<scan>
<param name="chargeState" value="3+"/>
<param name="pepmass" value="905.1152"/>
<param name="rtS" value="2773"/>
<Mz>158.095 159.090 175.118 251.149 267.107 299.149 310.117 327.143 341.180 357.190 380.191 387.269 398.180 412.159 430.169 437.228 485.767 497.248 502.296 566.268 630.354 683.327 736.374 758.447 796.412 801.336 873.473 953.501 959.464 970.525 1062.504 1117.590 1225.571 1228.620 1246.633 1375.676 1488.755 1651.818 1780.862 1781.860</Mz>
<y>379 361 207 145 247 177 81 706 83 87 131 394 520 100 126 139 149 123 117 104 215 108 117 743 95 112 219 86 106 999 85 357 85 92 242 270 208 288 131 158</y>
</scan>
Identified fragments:
  175.12 y1 +R
  387.27 y3 +VL
  502.30 y4 +D
  630.35 y5 +Q
  758.45 y6 +K
  873.47 y7 +D
  970.53 y8 +P
  485.77 y8++
  1117.59 y9 +F
  1246.63 y10 +E
  1375.68 y11 +E
  1488.76 y12 +L
  1651.82 y13 +Y
  1780.86 y14 +E
  959.46 y15++ +H
  327.14 b2 +(+26.02)-NW
  398.18 b3 +A
  497.25 b4 +V
  683.33 b5 +W
  796.41 b6 +L
  1062.50 b8 +HE
  1225.57 b9 +Y
  953.50 y8-NH3
  1228.62 y10-H2O
  736.37 y12-NH3++
  310.12 b2-NH3
  299.15 a2
  251.15 int(LH)
  267.11 int(HE)
  341.18 int(PDK)
  357.19 int(WAV)
  380.19 int(LHE)
  412.16 int(HEY-H2O)
  430.17 int(HEY)
  437.23 int(WLH)
  566.27 int(WLHE)
  159.09 Imm-W
  1781.86 y14 isotope
Peptide matches:
1. (+26.02)-NWAVWLHEYLEEFPDKQDVLR (prob. 90%)
Matched intensity: 95%
Backbone bonds with an ion: 18 of 20
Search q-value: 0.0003
Measured neutral mass: 2712.324 Da
Order taken from the database: N1-W2, V19-L20

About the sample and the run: Sample origin: Flavobacterium johnsoniae UW101. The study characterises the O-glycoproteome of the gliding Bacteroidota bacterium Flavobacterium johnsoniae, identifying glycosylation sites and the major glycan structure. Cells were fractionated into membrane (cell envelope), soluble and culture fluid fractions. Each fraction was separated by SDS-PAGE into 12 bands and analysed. The sample: strain: UW101; material: soluble fraction; extract: SDS-PAGE gel bands, trypsin digest. Proteolysis: trypsin. The mass spectrometer used for acquisition was Orbitrap Fusion Lumos.